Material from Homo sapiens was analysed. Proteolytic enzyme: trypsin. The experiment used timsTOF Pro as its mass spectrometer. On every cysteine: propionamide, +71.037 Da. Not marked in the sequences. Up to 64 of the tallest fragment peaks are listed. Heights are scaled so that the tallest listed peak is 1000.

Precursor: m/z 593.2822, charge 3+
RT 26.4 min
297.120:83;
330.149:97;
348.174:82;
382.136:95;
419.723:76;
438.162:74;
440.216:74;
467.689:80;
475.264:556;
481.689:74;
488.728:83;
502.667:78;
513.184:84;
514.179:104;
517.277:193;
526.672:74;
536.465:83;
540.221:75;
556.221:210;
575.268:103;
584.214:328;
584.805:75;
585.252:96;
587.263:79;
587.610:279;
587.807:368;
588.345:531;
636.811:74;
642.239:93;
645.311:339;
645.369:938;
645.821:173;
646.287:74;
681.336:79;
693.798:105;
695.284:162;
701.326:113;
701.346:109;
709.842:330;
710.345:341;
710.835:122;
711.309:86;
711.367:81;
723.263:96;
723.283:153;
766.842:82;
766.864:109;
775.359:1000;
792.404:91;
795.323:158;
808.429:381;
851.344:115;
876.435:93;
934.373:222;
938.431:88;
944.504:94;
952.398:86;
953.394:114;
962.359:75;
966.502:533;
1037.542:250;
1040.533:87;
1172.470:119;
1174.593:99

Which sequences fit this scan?
EVMEDHAGTYGLGDRK
Probability correct: 0.99

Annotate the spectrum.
{"775.359": "y14^2+", "645.369": "y6", "475.264": "y4", "966.502": "y9", "588.345": "y5", "808.429": "y7", "587.807": "y11^2+", "710.345": "y13^2+ isotope", "645.311": "y12^2+", "709.842": "y13^2+", "587.610": "precursor-NH3^3+", "1037.542": "y10", "723.283": "b6-H2O", "1172.470": "b11-H2O", "851.344": "b8-H2O", "701.326": "y13-NH3^2+", "1174.593": "y11", "382.136": "internal-EDH", "952.398": "b9-H2O", "766.842": "y14-NH3^2+", "587.263": "precursor-H2O^3+", "636.811": "y12-NH3^2+"}

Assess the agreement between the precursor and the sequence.
The theoretical m/z is 593.2773, which gives an error of +8.2 ppm.

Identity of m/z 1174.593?
m/z: 1174.593 | Ion: y11 | Description: the last 11 residues (HAGTYGLGDRK), charge 1+